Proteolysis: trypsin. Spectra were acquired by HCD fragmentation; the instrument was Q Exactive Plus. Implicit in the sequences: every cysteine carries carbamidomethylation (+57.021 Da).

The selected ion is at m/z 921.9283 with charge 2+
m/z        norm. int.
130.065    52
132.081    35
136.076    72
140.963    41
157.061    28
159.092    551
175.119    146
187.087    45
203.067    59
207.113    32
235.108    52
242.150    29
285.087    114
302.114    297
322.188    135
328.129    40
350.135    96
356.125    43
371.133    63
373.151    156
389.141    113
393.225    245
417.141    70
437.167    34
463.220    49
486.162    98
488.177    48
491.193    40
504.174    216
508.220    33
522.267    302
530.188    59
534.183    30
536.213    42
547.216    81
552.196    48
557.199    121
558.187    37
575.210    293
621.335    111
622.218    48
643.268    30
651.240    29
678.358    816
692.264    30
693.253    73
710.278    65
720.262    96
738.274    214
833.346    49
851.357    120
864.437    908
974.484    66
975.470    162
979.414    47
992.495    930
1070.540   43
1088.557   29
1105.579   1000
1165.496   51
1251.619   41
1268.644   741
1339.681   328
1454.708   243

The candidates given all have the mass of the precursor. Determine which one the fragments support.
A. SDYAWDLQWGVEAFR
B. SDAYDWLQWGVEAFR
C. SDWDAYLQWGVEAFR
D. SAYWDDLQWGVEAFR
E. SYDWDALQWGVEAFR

The answer is C. b and y ions with a match: 15 for A, 16 for B, 19 for C, 14 for D and 13 for E.

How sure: 99%
Fragment ions: 136.08 Imm-Y; 159.09 Imm-W; 175.12 y1; 203.07 b2; 207.11 int. AY-CO; 235.11 int. AY; 242.15 int. LQ; 302.11 int. DW; 322.19 y2; 350.14 int. DAY; 371.13 b3-H2O; 373.15 int. WDA; 393.23 y3; 417.14 int. DWD; 463.22 int. DAYL; 486.16 b4-H2O; 488.18 int. DWDA; 504.17 b4; 522.27 y4; 536.21 int. WDAY; 547.22 a5; 557.20 b5-H2O; 575.21 b5; 621.34 y5; 678.36 y6; 710.28 a6; 720.26 b6-H2O; 738.27 b6; 833.35 b7-H2O; 851.36 b7; 864.44 y7; 974.48 y8-H2O; 975.47 y8-NH3; 979.41 b8; 992.50 y8; 1088.56 y9-NH3; 1105.58 y9; 1165.50 b9; 1251.62 y10-NH3; 1268.64 y10; 1339.68 y11; 1454.71 y12